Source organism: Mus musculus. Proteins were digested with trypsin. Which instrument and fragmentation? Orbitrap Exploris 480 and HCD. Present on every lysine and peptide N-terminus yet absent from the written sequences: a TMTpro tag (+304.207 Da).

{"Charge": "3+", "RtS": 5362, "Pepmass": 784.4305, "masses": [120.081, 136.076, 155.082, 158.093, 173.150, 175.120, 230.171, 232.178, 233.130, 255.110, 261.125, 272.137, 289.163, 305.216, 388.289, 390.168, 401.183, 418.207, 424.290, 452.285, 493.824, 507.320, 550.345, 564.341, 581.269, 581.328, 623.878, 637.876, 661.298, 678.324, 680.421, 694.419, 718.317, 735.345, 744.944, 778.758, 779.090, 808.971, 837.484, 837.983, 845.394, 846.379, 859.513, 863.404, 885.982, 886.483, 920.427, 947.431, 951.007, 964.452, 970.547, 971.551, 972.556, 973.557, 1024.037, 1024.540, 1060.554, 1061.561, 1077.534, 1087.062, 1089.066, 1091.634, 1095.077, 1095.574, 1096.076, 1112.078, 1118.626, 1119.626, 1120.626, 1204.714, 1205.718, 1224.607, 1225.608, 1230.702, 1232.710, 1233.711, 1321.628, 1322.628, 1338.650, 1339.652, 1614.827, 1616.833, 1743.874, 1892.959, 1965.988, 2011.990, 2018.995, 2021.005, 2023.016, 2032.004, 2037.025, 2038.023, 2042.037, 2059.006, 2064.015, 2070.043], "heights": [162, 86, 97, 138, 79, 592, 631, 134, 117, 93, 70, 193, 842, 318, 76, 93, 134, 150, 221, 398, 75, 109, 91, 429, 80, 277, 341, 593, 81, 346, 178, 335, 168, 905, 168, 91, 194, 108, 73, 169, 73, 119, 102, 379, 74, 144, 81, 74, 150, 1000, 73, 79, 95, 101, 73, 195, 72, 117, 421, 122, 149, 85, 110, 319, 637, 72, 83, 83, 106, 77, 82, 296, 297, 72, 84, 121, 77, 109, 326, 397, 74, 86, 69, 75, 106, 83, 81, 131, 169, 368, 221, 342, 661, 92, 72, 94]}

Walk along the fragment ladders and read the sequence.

In neutral form, the 3+ precursor at m/z 784.4305 has a mass of 2350.270 Da.

y ions: C-terminus first, starting mass water plus a proton (19.018):
y1 175.120: +156.102 = R
y2 289.163: +114.043 = N
y3 418.207: +129.044 = E
y4 581.269: +163.062 = Y
y5 678.324: +97.055 = P
y6 735.345: +57.021 = G
y7 863.404: +128.059 = Q
y8 964.452: +101.048 = T
y9 1077.534: +113.082 = L/I
y10 1224.607: +147.073 = F
y11 1338.650: +114.043 = N
MH+ minus the last y ion: 1012.63 = an unread stretch

The b-ion series, read from the N-terminus, with a start of 1.007 (one proton):
b1 452.285: +451.278 = F with the terminal +304.21
b2 581.328: +129.043 = E

b 581.328 plus y 1338.650 differs from the neutral mass plus two protons by 432.31 = K(+304.21)

The matching peptide is FEKNFITQGPYENR; 2350.257 Da is its calculated mass. Note that the steps do not separate L from I.

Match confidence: secure, 99%
Peaks accounted for: 175.120 [y1], 289.163 [y2], 418.207 [y3], 581.269 [y4], 678.324 [y5], 735.345 [y6], 863.404 [y7], 964.452 [y8], 1077.534 [y9], 1224.607 [y10], 1338.650 [y11], 885.982 [y12 2+], 452.285 [b1], 581.328 [b2], 507.320 [b3 2+], 564.341 [b4 2+], 637.876 [b5 2+], 694.419 [b6 2+], 744.944 [b7 2+], 808.971 [b8 2+], 837.484 [b9 2+], 158.093 [y1-NH3], 272.137 [y2-NH3], 401.183 [y3-NH3], 661.298 [y5-NH3], 718.317 [y6-NH3], 845.394 [y7-H2O], 846.379 [y7-NH3], 947.431 [y8-NH3], 1321.628 [y11-NH3], 424.290 [a1], 778.758 [parent-NH3 3+], 155.082 [internal GP], 233.130 [internal PY-CO], 261.125 [internal PY], 390.168 [internal PYE], 120.081 [imm(F)], 136.076 [imm(Y)], 305.216 [cleaved tag], 779.090 [parent-NH3 3+ isotope], 886.483 [y12 2+ isotope], 1225.608 [y10 isotope], 1322.628 [y11-NH3 isotope], 1339.652 [y11 isotope]